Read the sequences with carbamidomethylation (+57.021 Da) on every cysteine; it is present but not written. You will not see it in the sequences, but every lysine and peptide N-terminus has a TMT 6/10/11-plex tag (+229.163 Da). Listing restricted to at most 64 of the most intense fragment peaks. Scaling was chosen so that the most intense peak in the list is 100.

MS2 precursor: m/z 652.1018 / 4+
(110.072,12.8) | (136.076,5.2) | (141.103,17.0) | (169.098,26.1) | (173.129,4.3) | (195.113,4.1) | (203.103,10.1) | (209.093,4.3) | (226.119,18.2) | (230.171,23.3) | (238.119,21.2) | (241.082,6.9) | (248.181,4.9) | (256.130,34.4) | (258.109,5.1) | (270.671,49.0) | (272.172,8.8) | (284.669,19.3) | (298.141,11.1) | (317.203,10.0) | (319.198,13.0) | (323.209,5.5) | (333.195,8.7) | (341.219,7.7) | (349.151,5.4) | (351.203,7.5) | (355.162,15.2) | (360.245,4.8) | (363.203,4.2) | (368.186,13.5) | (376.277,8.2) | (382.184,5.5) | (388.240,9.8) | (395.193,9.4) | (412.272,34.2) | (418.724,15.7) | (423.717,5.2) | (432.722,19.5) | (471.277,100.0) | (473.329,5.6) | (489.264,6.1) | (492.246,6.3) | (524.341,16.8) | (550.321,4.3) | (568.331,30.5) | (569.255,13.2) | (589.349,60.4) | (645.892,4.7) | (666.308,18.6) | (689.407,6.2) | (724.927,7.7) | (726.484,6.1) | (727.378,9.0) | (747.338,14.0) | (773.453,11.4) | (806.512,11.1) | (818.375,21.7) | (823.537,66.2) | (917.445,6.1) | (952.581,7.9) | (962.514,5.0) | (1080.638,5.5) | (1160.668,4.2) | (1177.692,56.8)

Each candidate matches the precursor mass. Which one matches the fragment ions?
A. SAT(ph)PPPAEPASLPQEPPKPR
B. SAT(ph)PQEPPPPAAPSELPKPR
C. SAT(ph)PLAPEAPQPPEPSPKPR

A: SAT(ph)PPPAEPASLPQEPPKPR.

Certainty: 99%
Peak assignments: 141.103 (int. PA-CO); 169.098 (int. PA); 195.113 (int. PP); 226.119 (int. PQ); 230.171 (tag ion); 238.119 (int. PAS-H2O); 256.130 (int. PAS); 258.109 (int. QE); 272.172 (y(2)); 298.141 (int. PAE); 317.203 (b(1)); 355.162 (int. PQE); 360.245 (a(2)); 363.203 (int. PPPA); 388.240 (b(2)); 395.193 (int. PPAE); 412.272 (y(5)++); 471.277 (b(3)-H3PO4); 492.246 (int. PPPAE); 568.331 (b(4)-H3PO4); 569.255 (b(3)); 589.349 (y(8)++); 645.892 (y(9)++); 666.308 (b(4)); 689.407 (y(10)++); 724.927 (y(11)++); 726.484 (y(4)); 773.453 (y(12)++); 806.512 (y(5)-NH3); 823.537 (y(5)); 952.581 (y(6)); 962.514 (b(8)-H3PO4); 1080.638 (y(7)); 1160.668 (y(8)-NH3); 1177.692 (y(8))